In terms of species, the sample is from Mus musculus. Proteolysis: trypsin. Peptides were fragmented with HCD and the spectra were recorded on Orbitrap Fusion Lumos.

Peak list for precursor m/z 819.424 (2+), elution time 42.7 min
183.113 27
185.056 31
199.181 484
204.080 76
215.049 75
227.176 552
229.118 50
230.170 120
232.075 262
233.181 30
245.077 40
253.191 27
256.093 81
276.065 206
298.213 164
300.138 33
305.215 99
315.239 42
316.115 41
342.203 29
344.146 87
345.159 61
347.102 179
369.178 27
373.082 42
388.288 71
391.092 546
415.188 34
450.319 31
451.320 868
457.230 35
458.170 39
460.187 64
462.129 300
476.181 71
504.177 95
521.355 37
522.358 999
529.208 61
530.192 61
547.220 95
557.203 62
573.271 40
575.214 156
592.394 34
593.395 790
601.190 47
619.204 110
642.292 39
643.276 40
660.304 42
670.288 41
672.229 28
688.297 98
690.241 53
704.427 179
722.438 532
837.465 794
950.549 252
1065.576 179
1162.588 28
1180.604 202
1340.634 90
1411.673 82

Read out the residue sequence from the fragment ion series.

From precursor m/z 819.424 and charge 2+, the neutral mass comes to 1636.833 Da.

Here is the y series, read from the C-terminus and starting from water plus a proton (19.018):
y1 451.320: +432.302 = K(+304.21)
y2 522.358: +71.038 = A
y3 593.395: +71.037 = A
y4 722.438: +129.043 = E
y5 837.465: +115.027 = D
y6 950.549: +113.084 = L/I
y7 1065.576: +115.027 = D
y8 1180.604: +115.028 = D
y9 1340.634: +160.030 = C(+57.02)
y10 1411.673: +71.039 = A
Gap between the last y ion and the whole peptide (MH+): 226.17 = possibly L/I + L/I

b series, N-terminal residue first, counted from a proton (1.007):
b2 227.176: +226.169 = possibly L/I + L/I
b3 298.213: +71.037 = A
b5 573.271: +275.058 = a gap (could be C(+57.02) + D, in either order)
b6 688.297: +115.026 = D

Combined: (226.169 Da)AC[Carbamidomethyl]DDLDEAAK[TMTpro]. These steps give only the mass of each gap. L is written for L/I.

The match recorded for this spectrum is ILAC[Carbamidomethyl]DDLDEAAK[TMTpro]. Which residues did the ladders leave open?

IL weighs 226.168, for the gap of 226.169.
Peptide mass: 1636.830 Da (calculated).

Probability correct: 99%
Peaks accounted for: a2 at 199.181; internal AC[Carbamidomethyl]-CO at 204.080; b2 at 227.176; internal DL at 229.118; internal AC[Carbamidomethyl] at 232.075; internal DE at 245.077; internal C[Carbamidomethyl]D at 276.065; b3 at 298.213; tag ion at 305.215; internal DEA at 316.115; internal DDL at 344.146; internal LAC[Carbamidomethyl] at 345.159; internal AC[Carbamidomethyl]D at 347.102; internal C[Carbamidomethyl]DD at 391.092; y1 at 451.320; internal LAC[Carbamidomethyl]D at 460.187; internal AC[Carbamidomethyl]DD at 462.129; internal C[Carbamidomethyl]DDL at 504.177; y2 at 522.358; b5 at 573.271; y3 at 593.395; a6 at 660.304; b6-H2O at 670.288; b6 at 688.297; y4-H2O at 704.427; y4 at 722.438; y5 at 837.465; y6 at 950.549; y7 at 1065.576; y8-H2O at 1162.588; y8 at 1180.604; y9 at 1340.634; y10 at 1411.673